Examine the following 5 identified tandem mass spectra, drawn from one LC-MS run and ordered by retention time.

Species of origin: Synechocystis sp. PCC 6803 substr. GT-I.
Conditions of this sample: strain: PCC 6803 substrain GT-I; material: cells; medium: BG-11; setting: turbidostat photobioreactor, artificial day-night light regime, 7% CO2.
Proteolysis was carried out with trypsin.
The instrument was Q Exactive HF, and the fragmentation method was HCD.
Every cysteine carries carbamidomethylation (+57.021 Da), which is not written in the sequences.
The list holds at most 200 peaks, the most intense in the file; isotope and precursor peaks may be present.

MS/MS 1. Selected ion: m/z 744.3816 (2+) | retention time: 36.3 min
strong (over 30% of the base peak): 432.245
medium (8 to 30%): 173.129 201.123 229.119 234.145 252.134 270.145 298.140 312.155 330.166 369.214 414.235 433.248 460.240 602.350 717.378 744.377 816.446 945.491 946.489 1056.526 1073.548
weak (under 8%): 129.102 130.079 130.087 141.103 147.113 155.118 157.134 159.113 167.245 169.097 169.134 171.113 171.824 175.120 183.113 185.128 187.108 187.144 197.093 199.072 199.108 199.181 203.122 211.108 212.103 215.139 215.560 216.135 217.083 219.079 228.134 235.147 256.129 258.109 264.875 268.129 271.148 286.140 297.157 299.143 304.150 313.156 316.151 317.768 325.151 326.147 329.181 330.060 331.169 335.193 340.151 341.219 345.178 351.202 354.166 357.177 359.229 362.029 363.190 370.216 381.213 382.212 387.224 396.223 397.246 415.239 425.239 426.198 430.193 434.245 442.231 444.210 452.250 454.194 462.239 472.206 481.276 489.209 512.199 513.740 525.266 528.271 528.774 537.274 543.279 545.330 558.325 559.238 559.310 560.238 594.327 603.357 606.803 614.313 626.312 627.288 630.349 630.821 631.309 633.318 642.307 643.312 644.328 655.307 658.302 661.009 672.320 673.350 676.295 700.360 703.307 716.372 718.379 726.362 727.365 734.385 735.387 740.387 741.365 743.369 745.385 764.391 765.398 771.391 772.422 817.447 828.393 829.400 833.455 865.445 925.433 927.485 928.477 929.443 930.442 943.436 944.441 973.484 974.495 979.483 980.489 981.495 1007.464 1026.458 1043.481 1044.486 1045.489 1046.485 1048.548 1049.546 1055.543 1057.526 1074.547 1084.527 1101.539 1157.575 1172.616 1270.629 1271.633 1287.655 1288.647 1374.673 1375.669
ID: LSS[Formyl]VQEVDGIPTSK
Confidence: good, 90%
Close rivals: none close
Elemental formula: C63H106N16O25
Error: -1.9 ppm
Share of listed intensity explained: 61%
Organism: Synechocystis sp.
Fragment ions: 129.102 [y(1)-18], 130.087 [y(1)-17], 147.113 [y(1)], 171.113 [int. GI], 173.129 [a(2)], 183.113 [b(2)-18], 199.108 [int. PT], 201.123 [b(2)], 211.108 [int. EV-18], 216.135 [y(2)-18], 228.134 [int. VQ], 229.119 [int. EV], 234.145 [y(2)], 235.147 [y(2) iso1], 258.109 [int. QE], 286.140 [int. DGI], 298.140 [b(3)-18], 299.143 [b(3)-18 iso1], 316.151 [b(3)], 335.193 [y(3)], 357.177 [int. VQE], 369.214 [int. GIPT], 370.216 [int. GIPT iso1], 414.235 [y(4)-18], 415.239 [y(4)-18 iso1], 430.193 [int. SS[Formyl]VQ], 432.245 [y(4)], 433.248 [y(4) iso1], 472.206 [int. S[Formyl]VQE], 525.266 [b(5)-18], 528.271 [y(10)-18(2+)], 528.774 [y(10)-18(2+) iso1], 537.274 [y(10)(2+)], 543.279 [b(5)], 545.330 [y(5)], 602.350 [y(6)], 603.357 [y(6) iso1], 644.328 [y(12)(2+)], 672.320 [b(6)], 717.378 [y(7)], 718.379 [y(7) iso1], 771.391 [b(7)], 816.446 [y(8)], 817.447 [y(8) iso1], 925.433 [b(9)-18], 927.485 [y(9)-18], 943.436 [b(9)], 944.441 [b(9) iso1], 945.491 [y(9)], 946.489 [y(9) iso1], 1055.543 [y(10)-18], 1056.526 [b(10)], 1057.526 [b(10) iso1], 1073.548 [y(10)], 1074.547 [y(10) iso1], 1172.616 [y(11)], 1287.655 [y(12)], 1288.647 [y(12) iso1], 1374.673 [y(13)], 1375.669 [y(13) iso1]

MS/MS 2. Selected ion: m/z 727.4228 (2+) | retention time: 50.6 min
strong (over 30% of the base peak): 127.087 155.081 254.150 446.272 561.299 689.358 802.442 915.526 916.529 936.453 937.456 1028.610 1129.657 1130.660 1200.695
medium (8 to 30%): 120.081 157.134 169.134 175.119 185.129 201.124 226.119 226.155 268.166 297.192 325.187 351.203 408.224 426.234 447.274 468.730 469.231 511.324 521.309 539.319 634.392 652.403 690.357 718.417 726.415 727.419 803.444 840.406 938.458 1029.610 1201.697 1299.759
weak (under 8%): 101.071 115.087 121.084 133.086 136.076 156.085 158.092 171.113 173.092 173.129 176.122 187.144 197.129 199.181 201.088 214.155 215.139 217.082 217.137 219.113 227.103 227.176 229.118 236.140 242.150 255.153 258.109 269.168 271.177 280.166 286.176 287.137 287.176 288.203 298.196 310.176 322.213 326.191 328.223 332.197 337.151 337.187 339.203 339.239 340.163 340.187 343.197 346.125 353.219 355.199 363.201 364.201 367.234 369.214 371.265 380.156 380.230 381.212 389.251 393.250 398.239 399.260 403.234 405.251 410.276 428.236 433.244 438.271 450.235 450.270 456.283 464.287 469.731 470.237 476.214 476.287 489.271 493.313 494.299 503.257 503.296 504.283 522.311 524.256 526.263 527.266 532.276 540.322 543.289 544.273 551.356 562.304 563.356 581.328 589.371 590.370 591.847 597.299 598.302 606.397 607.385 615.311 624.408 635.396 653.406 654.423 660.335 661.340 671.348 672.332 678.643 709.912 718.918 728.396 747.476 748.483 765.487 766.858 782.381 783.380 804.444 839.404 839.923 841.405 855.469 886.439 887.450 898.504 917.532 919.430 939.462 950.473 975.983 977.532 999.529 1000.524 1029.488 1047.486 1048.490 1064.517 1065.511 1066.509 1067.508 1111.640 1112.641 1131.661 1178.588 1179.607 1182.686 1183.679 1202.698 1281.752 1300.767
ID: GPVATLLIQN[Deamidated]GTLR
Confidence: firm, 99%
Close rivals: none close
Elemental formula: C64H112N18O20
Error: +0.7 ppm
Share of listed intensity explained: 72%
Organism: Synechocystis sp.
Fragment ions: 101.071 [Imm-Q], 127.087 [a(2)], 155.081 [b(2)], 156.085 [b(2) iso1], 158.092 [y(1)-17], 169.134 [int. PV-28], 171.113 [int. VA], 173.092 [int. AT], 175.119 [y(1)], 176.122 [y(1) iso1], 187.144 [int. TL-28], 197.129 [int. PV], 199.181 [int. LL-28], 214.155 [int. IQ-28], 215.139 [int. TL], 226.155 [a(3)], 227.176 [int. LL], 236.140 [b(3)-18], 242.150 [int. IQ], 254.150 [b(3)], 255.153 [b(3) iso1], 268.166 [int. PVA], 269.168 [int. PVA iso1], 271.177 [y(2)-17], 286.176 [int. ATL], 287.176 [int. ATL iso1], 288.203 [y(2)], 297.192 [a(4)], 298.196 [a(4) iso1], 325.187 [b(4)], 326.191 [b(4) iso1], 328.223 [int. TLL], 369.214 [int. PVAT], 389.251 [y(3)], 398.239 [a(5)], 399.260 [int. ATLL], 408.224 [b(5)-18], 426.234 [b(5)], 446.272 [y(4)], 447.274 [y(4) iso1], 511.324 [a(6)], 521.309 [b(6)-18], 522.311 [b(6)-18 iso1], 539.319 [b(6)], 540.322 [b(6) iso1], 543.289 [y(5)-18], 544.273 [y(5)-17], 561.299 [y(5)], 562.304 [y(5) iso1], 591.847 [y(11)-18(2+)], 624.408 [a(7)], 634.392 [b(7)-18], 635.396 [b(7)-18 iso1], 652.403 [b(7)], 653.406 [b(7) iso1], 671.348 [y(6)-18], 672.332 [y(6)-17], 689.358 [y(6)], 690.357 [y(6) iso1], 718.417 [precursor-18(2+)], 718.918 [precursor-18(2+) iso1], 727.419 [precursor(2+)], 747.476 [b(8)-18], 748.483 [b(8)-18 iso1], 765.487 [b(8)], 802.442 [y(7)], 803.444 [y(7) iso1], 804.444 [y(7) iso2], 898.504 [y(8)-17], 915.526 [y(8)], 916.529 [y(8) iso1], 917.532 [y(8) iso2], 1028.610 [y(9)], 1029.610 [y(9) iso1], 1111.640 [y(10)-18], 1112.641 [y(10)-18 iso1], 1129.657 [y(10)], 1130.660 [y(10) iso1], 1131.661 [y(10) iso2], 1182.686 [y(11)-18], 1183.679 [y(11)-18 iso1], 1200.695 [y(11)], 1201.697 [y(11) iso1], 1202.698 [y(11) iso2], 1281.752 [y(12)-18], 1299.759 [y(12)], 1300.767 [y(12) iso1]

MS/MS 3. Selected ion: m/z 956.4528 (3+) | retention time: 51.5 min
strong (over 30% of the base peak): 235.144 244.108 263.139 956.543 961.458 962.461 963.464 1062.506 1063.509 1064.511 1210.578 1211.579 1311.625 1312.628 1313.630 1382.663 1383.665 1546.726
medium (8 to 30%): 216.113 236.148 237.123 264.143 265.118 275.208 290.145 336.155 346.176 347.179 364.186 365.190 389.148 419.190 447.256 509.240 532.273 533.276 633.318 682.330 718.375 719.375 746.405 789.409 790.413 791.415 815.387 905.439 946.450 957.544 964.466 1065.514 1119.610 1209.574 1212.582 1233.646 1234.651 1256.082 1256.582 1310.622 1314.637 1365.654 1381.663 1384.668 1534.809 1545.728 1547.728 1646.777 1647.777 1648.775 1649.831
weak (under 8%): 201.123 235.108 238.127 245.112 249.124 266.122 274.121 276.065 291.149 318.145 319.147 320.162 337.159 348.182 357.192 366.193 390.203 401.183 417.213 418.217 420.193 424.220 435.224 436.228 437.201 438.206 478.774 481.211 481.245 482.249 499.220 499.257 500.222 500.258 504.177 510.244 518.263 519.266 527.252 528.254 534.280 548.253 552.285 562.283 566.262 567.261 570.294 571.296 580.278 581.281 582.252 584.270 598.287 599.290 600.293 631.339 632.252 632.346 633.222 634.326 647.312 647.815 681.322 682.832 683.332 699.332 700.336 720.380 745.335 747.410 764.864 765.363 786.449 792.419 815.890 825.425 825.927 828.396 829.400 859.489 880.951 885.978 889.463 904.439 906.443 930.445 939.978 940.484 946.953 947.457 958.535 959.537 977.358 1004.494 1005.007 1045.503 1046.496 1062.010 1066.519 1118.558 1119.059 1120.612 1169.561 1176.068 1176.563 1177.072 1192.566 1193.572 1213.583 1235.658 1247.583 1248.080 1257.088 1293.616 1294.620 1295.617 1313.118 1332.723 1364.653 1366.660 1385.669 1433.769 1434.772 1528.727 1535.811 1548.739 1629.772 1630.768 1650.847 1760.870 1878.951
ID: GWICDIDETQN[Deamidated]TTVNYPILADGDKK
Confidence: firm, 98%
Close rivals: none close
Elemental formula: C124H191N31O45S
Error: +1.2 ppm
Share of listed intensity explained: 21%
Organism: Synechocystis sp.
Fragment ions: 216.113 [a(2)], 244.108 [b(2)], 245.112 [b(2) iso1], 275.208 [y(2)], 357.192 [b(3)], 389.148 [int. ICD], 447.256 [y(4)], 478.774 [y(9)(2+)], 504.177 [int. CDID], 562.283 [y(5)], 632.252 [b(5)], 633.318 [y(6)], 634.326 [y(6) iso1], 745.335 [b(6)], 746.405 [y(7)], 747.410 [y(7) iso1], 825.425 [y(15)(2+)], 825.927 [y(15)(2+) iso1], 859.489 [y(8)], 939.978 [y(17)(2+)], 940.484 [y(17)(2+) iso1], 1004.494 [y(18)(2+)], 1062.010 [y(19)(2+)], 1118.558 [y(20)(2+)], 1119.059 [y(20)(2+) iso1], 1119.610 [y(10)], 1120.612 [y(10) iso1], 1176.068 [y(21)(2+)], 1176.563 [y(21)(2+) iso1], 1177.072 [y(21)(2+) iso2], 1233.646 [y(11)], 1234.651 [y(11) iso1], 1235.658 [y(11) iso2], 1256.082 [y(22)(2+)], 1256.582 [y(22)(2+) iso1], 1257.088 [y(22)(2+) iso2], 1312.628 [y(23)(2+)], 1332.723 [y(12)], 1433.769 [y(13)], 1434.772 [y(13) iso1], 1534.809 [y(14)], 1535.811 [y(14) iso1], 1649.831 [y(15)], 1650.847 [y(15) iso1], 1760.870 [y(16)-17], 1878.951 [y(17)]

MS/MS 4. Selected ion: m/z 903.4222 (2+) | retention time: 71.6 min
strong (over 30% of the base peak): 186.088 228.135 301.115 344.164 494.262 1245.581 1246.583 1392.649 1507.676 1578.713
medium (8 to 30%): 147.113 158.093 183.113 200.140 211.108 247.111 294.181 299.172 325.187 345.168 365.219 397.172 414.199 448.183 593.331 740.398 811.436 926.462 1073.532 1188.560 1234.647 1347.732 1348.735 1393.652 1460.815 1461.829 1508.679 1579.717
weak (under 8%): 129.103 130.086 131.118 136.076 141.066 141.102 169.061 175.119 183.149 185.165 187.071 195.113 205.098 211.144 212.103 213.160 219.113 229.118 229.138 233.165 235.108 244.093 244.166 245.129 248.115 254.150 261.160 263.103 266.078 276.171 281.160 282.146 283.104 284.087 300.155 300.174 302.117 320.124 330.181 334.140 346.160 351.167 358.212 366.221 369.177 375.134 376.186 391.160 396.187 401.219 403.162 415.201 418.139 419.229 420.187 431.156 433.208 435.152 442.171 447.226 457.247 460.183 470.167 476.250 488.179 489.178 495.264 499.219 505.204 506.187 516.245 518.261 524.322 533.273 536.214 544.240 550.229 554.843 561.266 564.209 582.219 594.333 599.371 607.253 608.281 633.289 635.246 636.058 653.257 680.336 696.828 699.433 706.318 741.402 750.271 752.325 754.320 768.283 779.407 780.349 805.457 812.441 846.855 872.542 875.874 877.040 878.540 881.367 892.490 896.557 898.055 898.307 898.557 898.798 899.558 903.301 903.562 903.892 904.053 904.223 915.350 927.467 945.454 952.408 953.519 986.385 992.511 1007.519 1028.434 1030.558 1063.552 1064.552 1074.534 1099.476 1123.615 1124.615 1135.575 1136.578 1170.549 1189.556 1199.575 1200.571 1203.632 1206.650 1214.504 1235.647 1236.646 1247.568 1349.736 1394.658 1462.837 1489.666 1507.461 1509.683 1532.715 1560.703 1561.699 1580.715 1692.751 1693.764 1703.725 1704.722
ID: INADFGS[Formyl]FDAFVEAFK
Confidence: good, 90%
Close rivals: none close
Elemental formula: C85H116N18O26
Error: -0.5 ppm
Share of listed intensity explained: 65%
Organism: Synechocystis sp.
Fragment ions: 129.103 [y(1)-18], 130.086 [y(1)-17], 147.113 [y(1)], 158.093 [int. NA-28], 186.088 [int. NA], 187.071 [int. AD], 200.140 [a(2)], 205.098 [int. FG], 211.108 [b(2)-17], 219.113 [int. AF], 228.135 [b(2)], 229.118 [int. VE], 229.138 [b(2) iso1], 235.108 [int. DF-28], 263.103 [int. DF], 276.171 [y(2)-18], 281.160 [b(3)-18], 282.146 [b(3)-17], 294.181 [y(2)], 299.172 [b(3)], 300.155 [int. VEA], 300.174 [b(3) iso1], 301.115 [int. NAD], 302.117 [int. NAD iso1], 320.124 [int. DFG], 334.140 [int. ADF], 365.219 [y(3)], 366.221 [y(3) iso1], 376.186 [int. FVE], 391.160 [int. ADFG], 396.187 [b(4)-18], 397.172 [b(4)-17], 414.199 [b(4)], 415.201 [b(4) iso1], 433.208 [int. DAFV], 435.152 [int. DFGS[Formyl]], 447.226 [int. AFVE], 448.183 [int. NADF], 476.250 [y(4)-18], 494.262 [y(4)], 495.264 [y(4) iso1], 533.273 [a(5)], 544.240 [b(5)-17], 561.266 [b(5)], 593.331 [y(5)], 594.333 [y(5) iso1], 696.828 [y(12)(2+)], 740.398 [y(6)], 741.402 [y(6) iso1], 811.436 [y(7)], 812.441 [y(7) iso1], 926.462 [y(8)], 927.467 [y(8) iso1], 1073.532 [y(9)], 1074.534 [y(9) iso1], 1170.549 [y(10)-18], 1188.560 [y(10)], 1189.556 [y(10) iso1], 1245.581 [y(11)], 1246.583 [y(11) iso1], 1392.649 [y(12)], 1393.652 [y(12) iso1], 1394.658 [y(12) iso2], 1489.666 [y(13)-18], 1507.676 [y(13)], 1508.679 [y(13) iso1], 1509.683 [y(13) iso2], 1560.703 [y(14)-18], 1561.699 [y(14)-18 iso1], 1578.713 [y(14)], 1579.717 [y(14) iso1], 1580.715 [y(14) iso2], 1692.751 [y(15)], 1693.764 [y(15) iso1]

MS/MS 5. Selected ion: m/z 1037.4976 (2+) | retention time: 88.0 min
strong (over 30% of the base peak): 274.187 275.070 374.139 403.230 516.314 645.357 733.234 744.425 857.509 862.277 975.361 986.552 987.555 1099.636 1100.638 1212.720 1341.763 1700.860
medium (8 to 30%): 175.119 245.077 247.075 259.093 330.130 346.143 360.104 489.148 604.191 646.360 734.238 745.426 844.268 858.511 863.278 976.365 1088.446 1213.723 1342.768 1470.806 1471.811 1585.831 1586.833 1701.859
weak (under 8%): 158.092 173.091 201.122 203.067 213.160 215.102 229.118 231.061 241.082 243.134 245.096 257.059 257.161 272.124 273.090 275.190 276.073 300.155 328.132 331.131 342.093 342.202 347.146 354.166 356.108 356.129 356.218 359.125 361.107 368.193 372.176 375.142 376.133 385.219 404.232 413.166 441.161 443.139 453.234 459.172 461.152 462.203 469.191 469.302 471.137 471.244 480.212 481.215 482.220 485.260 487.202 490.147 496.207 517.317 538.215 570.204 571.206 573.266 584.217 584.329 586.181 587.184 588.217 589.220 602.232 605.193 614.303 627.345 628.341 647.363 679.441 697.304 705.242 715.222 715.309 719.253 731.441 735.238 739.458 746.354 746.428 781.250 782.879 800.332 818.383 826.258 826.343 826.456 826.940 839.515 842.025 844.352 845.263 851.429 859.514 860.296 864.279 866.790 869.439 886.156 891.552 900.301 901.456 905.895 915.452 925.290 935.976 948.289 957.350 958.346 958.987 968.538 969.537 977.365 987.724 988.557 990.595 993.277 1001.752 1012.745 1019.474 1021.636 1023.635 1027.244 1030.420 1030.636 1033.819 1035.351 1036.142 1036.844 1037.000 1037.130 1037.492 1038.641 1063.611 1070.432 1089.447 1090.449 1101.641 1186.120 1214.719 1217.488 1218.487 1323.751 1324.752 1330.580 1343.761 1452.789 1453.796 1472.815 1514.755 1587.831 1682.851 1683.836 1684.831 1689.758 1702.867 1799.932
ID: [Formyl]-DMVDDEELLELVELEVR
Confidence: good, 85%
Close rivals: something unlisted [speculative, 15%]
Elemental formula: C88H144N20O35S
Error: -0.8 ppm
Share of listed intensity explained: 93%
Organism: Synechocystis sp.
Fragment ions: 158.092 [y(1)-17], 175.119 [y(1)], 201.122 [int. VE-28], 203.067 [int. DD-28], 213.160 [int. LV], 215.102 [int. VD], 229.118 [int. VE], 231.061 [int. DD], 241.082 [int. EE-18], 243.134 [int. EL], 245.077 [int. DE], 247.075 [a(2)], 257.059 [b(2)-18], 257.161 [y(2)-17], 259.093 [int. EE], 274.187 [y(2)], 275.070 [b(2)], 275.190 [y(2) iso1], 276.073 [b(2) iso1], 330.130 [int. VDD], 331.131 [int. VDD iso1], 342.093 [int. DDE-18], 342.202 [int. ELV], 346.143 [a(3)], 347.146 [a(3) iso1], 354.166 [int. EEL-18], 356.129 [b(3)-18], 356.218 [int. ELL], 360.104 [int. DDE], 361.107 [int. DDE iso1], 372.176 [int. EEL], 374.139 [b(3)], 375.142 [b(3) iso1], 385.219 [y(3)-18], 403.230 [y(3)], 404.232 [y(3) iso1], 459.172 [int. VDDE], 469.302 [int. LLEL], 471.244 [int. ELVE], 485.260 [int. EELL], 487.202 [int. DEEL], 489.148 [int. DDEE], 490.147 [int. DDEE iso1], 516.314 [y(4)], 517.317 [y(4) iso1], 586.181 [b(5)-18], 587.184 [b(5)-18 iso1], 604.191 [b(5)], 605.193 [b(5) iso1], 627.345 [y(5)-18], 645.357 [y(5)], 646.360 [y(5) iso1], 647.363 [y(5) iso2], 705.242 [a(6)], 715.222 [b(6)-18], 733.234 [b(6)], 734.238 [b(6) iso1], 735.238 [b(6) iso2], 744.425 [y(6)], 745.426 [y(6) iso1], 746.428 [y(6) iso2], 844.268 [b(7)-18], 857.509 [y(7)], 858.511 [y(7) iso1], 859.514 [y(7) iso2], 862.277 [b(7)], 863.278 [b(7) iso1], 864.279 [b(7) iso2], 957.350 [b(8)-18], 958.346 [b(8)-18 iso1], 968.538 [y(8)-18], 969.537 [y(8)-18 iso1], 975.361 [b(8)], 976.365 [b(8) iso1], 977.365 [b(8) iso2], 986.552 [y(8)], 987.555 [y(8) iso1], 988.557 [y(8) iso2], 1037.492 [precursor(2+)], 1070.432 [b(9)-18], 1088.446 [b(9)], 1089.447 [b(9) iso1], 1090.449 [b(9) iso2], 1099.636 [y(9)], 1100.638 [y(9) iso1], 1101.641 [y(9) iso2], 1212.720 [y(10)], 1213.723 [y(10) iso1], 1214.719 [y(10) iso2], 1217.488 [b(10)], 1218.487 [b(10) iso1], 1323.751 [y(11)-18], 1324.752 [y(11)-18 iso1], 1330.580 [b(11)], 1341.763 [y(11)], 1342.768 [y(11) iso1], 1343.761 [y(11) iso2], 1452.789 [y(12)-18], 1453.796 [y(12)-18 iso1], 1470.806 [y(12)], 1471.811 [y(12) iso1], 1472.815 [y(12) iso2], 1585.831 [y(13)], 1586.833 [y(13) iso1], 1587.831 [y(13) iso2], 1682.851 [y(14)-18], 1683.836 [y(14)-17], 1684.831 [y(14)-17 iso1], 1700.860 [y(14)], 1701.859 [y(14) iso1], 1702.867 [y(14) iso2], 1799.932 [y(15)]